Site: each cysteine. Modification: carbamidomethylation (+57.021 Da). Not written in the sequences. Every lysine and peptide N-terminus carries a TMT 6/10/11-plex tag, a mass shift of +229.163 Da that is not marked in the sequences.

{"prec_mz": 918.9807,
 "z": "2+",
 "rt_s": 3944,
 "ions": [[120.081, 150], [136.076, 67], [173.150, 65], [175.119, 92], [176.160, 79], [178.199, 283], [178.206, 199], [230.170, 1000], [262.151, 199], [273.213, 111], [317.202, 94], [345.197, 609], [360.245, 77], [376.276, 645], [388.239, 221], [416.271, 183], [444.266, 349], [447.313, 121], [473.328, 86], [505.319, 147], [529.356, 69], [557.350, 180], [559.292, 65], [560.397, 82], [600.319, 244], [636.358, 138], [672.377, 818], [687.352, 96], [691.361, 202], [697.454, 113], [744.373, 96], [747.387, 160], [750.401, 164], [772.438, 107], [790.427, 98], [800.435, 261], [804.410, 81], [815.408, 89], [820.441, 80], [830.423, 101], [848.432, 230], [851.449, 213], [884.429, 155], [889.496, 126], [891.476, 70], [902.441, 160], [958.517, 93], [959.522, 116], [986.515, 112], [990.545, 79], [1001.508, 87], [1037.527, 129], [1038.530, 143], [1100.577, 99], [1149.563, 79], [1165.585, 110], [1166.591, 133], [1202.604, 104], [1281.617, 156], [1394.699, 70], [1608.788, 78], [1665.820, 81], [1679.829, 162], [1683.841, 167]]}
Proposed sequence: DVLDQWTNMEK [0.99]
Modified residues: only the fixed ones
Elemental formula: C75[13C]8H131N17[15N]2O25S
Calculated mass: 1835.9493 Da
Intensity explained: 52%
Bond coverage: 10 of 10
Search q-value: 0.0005
Observed mass: 1835.947 Da
Stretches of unproven order: none
Matched peaks: y1 at 376.276, y2 at 505.319, y3 at 636.358, y4 at 750.401, y5 at 851.449, y6 at 1037.527, y7 at 1165.585, b1 at 345.197, b2 at 444.266, b3 at 557.350, b4 at 672.377, b5 at 800.435, b6 at 986.515, a1 at 317.202, a2 at 416.271, a3 at 529.356, a5 at 772.438, a6 at 958.517, whole tag at 230.170, y6 isotope at 1038.530, y7 isotope at 1166.591

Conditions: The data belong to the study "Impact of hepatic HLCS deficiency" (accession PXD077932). The analysed material came from Mus musculus. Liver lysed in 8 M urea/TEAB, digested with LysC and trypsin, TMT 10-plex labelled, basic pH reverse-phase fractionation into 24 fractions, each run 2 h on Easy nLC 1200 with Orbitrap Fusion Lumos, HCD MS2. Digestion enzyme: trypsin. Mass spectrometer: Orbitrap Fusion Lumos. Fragmentation method: HCD.